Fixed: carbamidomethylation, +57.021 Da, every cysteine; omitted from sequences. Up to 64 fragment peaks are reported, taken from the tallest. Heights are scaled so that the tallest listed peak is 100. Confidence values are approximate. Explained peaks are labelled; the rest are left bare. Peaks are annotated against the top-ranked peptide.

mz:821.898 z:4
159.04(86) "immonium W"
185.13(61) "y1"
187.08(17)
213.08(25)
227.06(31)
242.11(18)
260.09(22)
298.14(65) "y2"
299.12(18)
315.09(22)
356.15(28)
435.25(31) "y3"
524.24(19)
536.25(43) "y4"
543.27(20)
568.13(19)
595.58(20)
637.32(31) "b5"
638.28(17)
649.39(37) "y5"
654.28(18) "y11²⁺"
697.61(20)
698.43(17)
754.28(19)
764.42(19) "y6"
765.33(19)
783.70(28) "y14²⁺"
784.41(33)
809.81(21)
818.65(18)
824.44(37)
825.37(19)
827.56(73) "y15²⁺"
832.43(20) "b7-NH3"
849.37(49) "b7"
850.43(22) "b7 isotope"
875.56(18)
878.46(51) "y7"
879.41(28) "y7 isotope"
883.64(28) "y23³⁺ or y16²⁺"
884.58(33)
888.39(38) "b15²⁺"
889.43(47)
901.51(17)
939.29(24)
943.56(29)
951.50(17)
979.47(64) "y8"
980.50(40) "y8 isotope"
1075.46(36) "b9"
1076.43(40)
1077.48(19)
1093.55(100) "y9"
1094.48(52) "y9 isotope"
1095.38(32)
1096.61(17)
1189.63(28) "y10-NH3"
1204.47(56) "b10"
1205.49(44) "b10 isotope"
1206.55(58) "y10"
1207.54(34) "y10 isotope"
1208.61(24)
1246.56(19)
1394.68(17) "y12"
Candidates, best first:
1) IK[Label:13C(6)15N(2)]EEEPDPEEWQLSGDSTLNTNDLTHLR[Label:13C(6)15N(4)], probability 99%
Calculated monoisotopic mass: 3283.5600 Da | Intensity explained: 61% | Backbone bonds with an ion: 19 of 27 | Organism: Homo sapiens | Residues whose order the peaks leave open: I1-E5, P6-D7, P8-E9, W11-L13

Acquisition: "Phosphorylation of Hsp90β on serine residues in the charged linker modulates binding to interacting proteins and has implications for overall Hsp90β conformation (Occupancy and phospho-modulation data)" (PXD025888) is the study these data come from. Organism: Homo sapiens. The peptides were measured on Orbitrap Fusion. Fragment tolerance: 0.5 m/z.